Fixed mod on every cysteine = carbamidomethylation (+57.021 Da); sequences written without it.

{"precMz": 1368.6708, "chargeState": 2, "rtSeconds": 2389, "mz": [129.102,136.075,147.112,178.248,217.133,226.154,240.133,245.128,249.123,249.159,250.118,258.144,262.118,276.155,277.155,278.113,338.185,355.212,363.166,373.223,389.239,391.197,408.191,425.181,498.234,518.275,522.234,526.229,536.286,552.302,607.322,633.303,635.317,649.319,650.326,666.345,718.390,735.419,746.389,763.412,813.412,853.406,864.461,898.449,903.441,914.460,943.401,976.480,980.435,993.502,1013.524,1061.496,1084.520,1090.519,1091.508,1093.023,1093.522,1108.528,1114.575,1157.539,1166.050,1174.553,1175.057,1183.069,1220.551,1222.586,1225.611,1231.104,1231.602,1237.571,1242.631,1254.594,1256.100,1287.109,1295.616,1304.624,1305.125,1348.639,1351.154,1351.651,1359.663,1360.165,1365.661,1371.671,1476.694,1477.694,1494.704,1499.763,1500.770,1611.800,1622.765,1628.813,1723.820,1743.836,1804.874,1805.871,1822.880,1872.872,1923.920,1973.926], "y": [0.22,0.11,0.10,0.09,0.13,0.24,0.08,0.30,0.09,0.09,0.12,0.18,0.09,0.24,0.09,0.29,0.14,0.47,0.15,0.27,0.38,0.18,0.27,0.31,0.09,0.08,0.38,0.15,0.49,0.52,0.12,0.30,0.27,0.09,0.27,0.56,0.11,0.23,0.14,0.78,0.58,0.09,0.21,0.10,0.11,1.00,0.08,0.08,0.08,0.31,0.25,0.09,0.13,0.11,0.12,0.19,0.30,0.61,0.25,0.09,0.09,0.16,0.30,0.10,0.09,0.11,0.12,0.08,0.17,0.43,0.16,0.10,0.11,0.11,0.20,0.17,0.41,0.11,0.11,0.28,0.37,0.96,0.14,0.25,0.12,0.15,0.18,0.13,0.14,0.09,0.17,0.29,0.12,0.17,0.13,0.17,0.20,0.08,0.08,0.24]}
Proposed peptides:
- KPFYNITEDEKEQTVTFNYLEK - 0.99
Modified residues: none; Chemical formula: C125H186N28O41; Theoretical neutral mass: 2735.3330 Da; Precursor error: -2.2 ppm; Observed mass: 2735.327 Da
Peak annotations: [(914.460, "y7"), (1360.165, "parent-17^2"), (763.412, "b6"), (1108.528, "b9"), (813.412, "y6"), (666.345, "y5"), (552.302, "y4"), (536.286, "b4"), (355.212, "b3-18"), (1237.571, "b10"), (1305.125, "y21^2+i"), (522.234, "internal PFYN"), (389.239, "y3"), (1359.663, "parent-18^2"), (993.502, "b8"), (425.181, "internal FYN"), (633.303, "b5-17"), (1175.057, "b19^2+i"), (1093.522, "b18^2+i"), (245.128, "internal PF"), (278.113, "internal YN"), (1628.813, "y13"), (408.191, "internal PFY"), (373.223, "b3"), (635.317, "internal PFYNI"), (650.326, "b5"), (1114.575, "y9"), (1371.671, "y11"), (1013.524, "y8"), (276.155, "y2"), (1973.926, "y16"), (226.154, "b2"), (735.419, "a6"), (129.102, "y1-18"), (864.461, "b7"), (1822.880, "b15"), (1295.616, "b21^2"), (1093.023, "b18^2"), (391.197, "internal YNI"), (258.144, "y2-18"), (1494.704, "b12"), (1743.836, "y14"), (1304.624, "y21^2"), (1231.602, "b20^2+i"), (1622.765, "b13"), (1805.871, "b15-18+i"), (1242.631, "y10"), (1174.553, "b19^2"), (1477.694, "b12-17"), (526.229, "internal TFNY"), (363.166, "internal TFN"), (746.389, "b6-17"), (1500.770, "y12+i"), (1365.661, "b11"), (1084.520, "b18-17^2"), (217.133, "internal PF-28"), (1499.763, "y12"), (1804.874, "b15-18"), (1225.611, "y10-17"), (1476.694, "b12-18"), (1091.508, "b9-17"), (1723.820, "b14"), (250.118, "internal YN-28"), (1090.519, "b9-18"), (136.075, "Imm-Y"), (1287.109, "b21-17^2"), (1222.586, "b20-17^2"), (1256.100, "y20^2"), (1348.639, "b11-17"), (147.112, "y1"), (1220.551, "b10-17"), (249.123, "internal TF"), (249.159, "internal YL-28"), (1611.800, "y13-17"), (1166.050, "b19-17^2"), (262.118, "internal FN"), (853.406, "b14-18^2"), (277.155, "internal YL"), (649.319, "y5-17"), (976.480, "b8-17"), (1872.872, "y15"), (1923.920, "b16"), (1231.104, "b20^2"), (518.275, "b4-18")]

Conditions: The origin of the sample is Prevotella intermedia ATCC 25611 = DSM 20706. Sample details: strain: ATCC 25611. Protease used: trypsin. Instrument = Orbitrap Fusion Lumos.